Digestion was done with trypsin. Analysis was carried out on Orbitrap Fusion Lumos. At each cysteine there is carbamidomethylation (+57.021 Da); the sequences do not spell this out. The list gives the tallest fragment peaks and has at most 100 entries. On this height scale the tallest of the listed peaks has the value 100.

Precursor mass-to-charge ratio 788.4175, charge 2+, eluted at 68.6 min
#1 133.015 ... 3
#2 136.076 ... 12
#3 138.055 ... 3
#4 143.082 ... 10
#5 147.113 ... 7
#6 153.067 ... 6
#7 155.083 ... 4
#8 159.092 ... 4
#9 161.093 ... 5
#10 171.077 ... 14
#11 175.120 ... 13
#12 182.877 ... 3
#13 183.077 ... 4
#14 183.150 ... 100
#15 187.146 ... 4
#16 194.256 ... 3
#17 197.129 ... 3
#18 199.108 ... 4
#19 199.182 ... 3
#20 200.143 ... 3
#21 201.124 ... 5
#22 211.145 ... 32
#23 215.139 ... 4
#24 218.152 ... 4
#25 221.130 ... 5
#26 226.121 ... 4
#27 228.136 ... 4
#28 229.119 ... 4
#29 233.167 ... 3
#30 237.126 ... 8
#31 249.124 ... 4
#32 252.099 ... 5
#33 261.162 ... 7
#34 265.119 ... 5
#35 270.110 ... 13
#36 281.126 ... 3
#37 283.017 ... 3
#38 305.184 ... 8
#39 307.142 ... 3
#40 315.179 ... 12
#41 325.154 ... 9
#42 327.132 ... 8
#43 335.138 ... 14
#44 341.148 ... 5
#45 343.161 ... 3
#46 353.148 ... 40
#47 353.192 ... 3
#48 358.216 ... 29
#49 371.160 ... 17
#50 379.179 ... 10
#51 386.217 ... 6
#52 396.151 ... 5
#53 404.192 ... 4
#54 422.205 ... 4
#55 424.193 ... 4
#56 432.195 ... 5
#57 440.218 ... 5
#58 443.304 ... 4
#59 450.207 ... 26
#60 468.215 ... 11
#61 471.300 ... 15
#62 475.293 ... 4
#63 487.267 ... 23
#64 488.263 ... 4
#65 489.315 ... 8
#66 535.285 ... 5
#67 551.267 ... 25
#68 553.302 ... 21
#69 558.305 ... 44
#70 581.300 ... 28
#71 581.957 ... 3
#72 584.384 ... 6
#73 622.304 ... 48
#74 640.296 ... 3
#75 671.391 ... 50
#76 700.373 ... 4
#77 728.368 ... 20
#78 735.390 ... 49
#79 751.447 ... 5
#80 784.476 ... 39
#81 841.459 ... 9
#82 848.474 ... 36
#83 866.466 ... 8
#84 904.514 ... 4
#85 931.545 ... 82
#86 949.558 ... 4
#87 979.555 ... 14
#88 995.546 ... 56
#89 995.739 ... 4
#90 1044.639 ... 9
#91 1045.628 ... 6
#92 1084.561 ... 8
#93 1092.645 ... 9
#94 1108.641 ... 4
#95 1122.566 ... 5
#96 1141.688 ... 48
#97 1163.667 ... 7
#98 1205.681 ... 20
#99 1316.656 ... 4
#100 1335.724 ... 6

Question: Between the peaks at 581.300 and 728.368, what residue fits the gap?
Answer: The residue mass of phenylalanine (F) is 147.068, which matches the gap of 147.068.

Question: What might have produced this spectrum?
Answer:
1. (-17.03)-QASTPIFLLATAGM(+15.99)R (almost certain)

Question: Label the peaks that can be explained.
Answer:
ion	m/z
a2+	155.083
y1+	175.120
b2+	183.077
b3-H2O+	252.099
b3+	270.110
y3-CH4SO+	315.179
b4-H2O+	353.148
internal-PIF	358.216
b4+	371.160
y3+	379.179
y4-CH4SO+	386.217
a5+	440.218
b5-H2O+	450.207
b5+	468.215
internal-PIFL	471.300
y5-CH4SO+	487.267
y5+	551.267
a6+	553.302
y6-CH4SO+	558.305
b6+	581.300
internal-PIFLL	584.384
y6+	622.304
y7-CH4SO+	671.391
a7+	700.373
b7+	728.368
y7+	735.390
y8-CH4SO+	784.476
b8+	841.459
y8+	848.474
y9-CH4SO+	931.545
y9+	995.546
y10+	1108.641
y11-CH4SO+	1141.688
y11+	1205.681

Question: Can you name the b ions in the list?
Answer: b2, b3, b4, b5, b6, b7 and b8.

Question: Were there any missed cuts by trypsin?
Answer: No missed sites.